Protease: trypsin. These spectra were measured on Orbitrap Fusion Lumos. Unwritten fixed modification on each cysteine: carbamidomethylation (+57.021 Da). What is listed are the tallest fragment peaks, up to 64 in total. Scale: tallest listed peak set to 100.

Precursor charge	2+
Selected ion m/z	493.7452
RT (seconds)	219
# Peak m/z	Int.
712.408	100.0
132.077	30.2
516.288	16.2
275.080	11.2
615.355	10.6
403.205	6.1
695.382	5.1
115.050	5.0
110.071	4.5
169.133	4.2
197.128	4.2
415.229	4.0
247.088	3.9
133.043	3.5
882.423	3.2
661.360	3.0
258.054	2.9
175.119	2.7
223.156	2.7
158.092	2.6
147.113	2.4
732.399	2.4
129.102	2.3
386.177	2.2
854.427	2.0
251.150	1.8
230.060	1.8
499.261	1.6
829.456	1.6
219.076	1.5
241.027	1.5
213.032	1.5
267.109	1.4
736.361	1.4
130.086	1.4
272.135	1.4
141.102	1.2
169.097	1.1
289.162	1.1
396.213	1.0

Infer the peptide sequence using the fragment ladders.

The precursor ion at m/z 493.7452 carries charge 2+, so its neutral mass is 985.476 Da.

The y ions, taken from the C-terminus, build up from water plus a proton (19.018):
y1 175.119: +156.101 = R
y2 289.162: +114.043 = N
y3 403.205: +114.043 = N
y4 516.288: +113.083 = L/I
y5 615.355: +99.067 = V
y6 712.408: +97.053 = P
Beyond the last y ion, up to the whole peptide (MH+): 274.08 = a gap that could be C(+57.02) + N

What the steps support is [gap 274.08]PVLNNR; they leave the rest open. Read L as L or I.

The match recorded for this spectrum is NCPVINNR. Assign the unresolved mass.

- NC(cam): calculated 274.074, observed 274.08
The peptide's calculated mass is 985.476 Da.

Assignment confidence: very high, 99%
Fragment matches: 175.12 [y1], 289.16 [y2], 403.21 [y3], 516.29 [y4], 615.36 [y5], 712.41 [y6], 275.08 [b2], 158.09 [y1-NH3], 272.14 [y2-NH3], 386.18 [y3-NH3], 499.26 [y4-NH3], 695.38 [y6-NH3], 258.05 [b2-NH3], 247.09 [a2], 169.13 [internal PV-CO], 197.13 [internal PV], 133.04 [Imm-C(cam)]